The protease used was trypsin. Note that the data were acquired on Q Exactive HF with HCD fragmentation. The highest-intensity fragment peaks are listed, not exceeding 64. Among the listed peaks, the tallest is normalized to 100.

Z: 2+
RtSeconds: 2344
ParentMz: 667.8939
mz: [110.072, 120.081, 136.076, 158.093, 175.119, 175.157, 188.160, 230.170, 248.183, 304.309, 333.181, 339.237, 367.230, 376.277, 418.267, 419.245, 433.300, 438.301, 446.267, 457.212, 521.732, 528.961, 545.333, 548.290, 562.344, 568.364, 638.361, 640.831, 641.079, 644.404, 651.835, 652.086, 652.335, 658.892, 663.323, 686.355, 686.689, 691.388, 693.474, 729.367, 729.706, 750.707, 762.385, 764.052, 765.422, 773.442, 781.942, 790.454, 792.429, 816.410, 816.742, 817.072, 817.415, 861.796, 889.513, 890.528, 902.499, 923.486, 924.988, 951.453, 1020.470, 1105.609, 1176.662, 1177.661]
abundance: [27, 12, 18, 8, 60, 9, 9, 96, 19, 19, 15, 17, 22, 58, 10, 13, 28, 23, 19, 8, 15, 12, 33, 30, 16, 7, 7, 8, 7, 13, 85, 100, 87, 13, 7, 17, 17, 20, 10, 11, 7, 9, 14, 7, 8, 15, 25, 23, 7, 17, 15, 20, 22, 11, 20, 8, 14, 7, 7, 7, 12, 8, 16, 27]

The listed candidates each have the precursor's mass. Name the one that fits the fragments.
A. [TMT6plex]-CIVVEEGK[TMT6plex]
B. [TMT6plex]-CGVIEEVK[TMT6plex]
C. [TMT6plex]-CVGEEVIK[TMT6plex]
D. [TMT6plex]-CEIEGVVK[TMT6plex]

The peptide is [TMT6plex]-CIVVEEGK[TMT6plex] (A).

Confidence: 0.99
Annotated peaks:
  376.277 y1
  433.300 y2
  562.344 y3
  691.388 y4
  790.454 y5
  889.513 y6
  333.181 b1
  446.267 b2
  545.333 b3
  644.404 b4
  773.442 b5
  902.499 b6
  418.267 a2
  658.892 precursor-18(2+)
  230.170 tag ion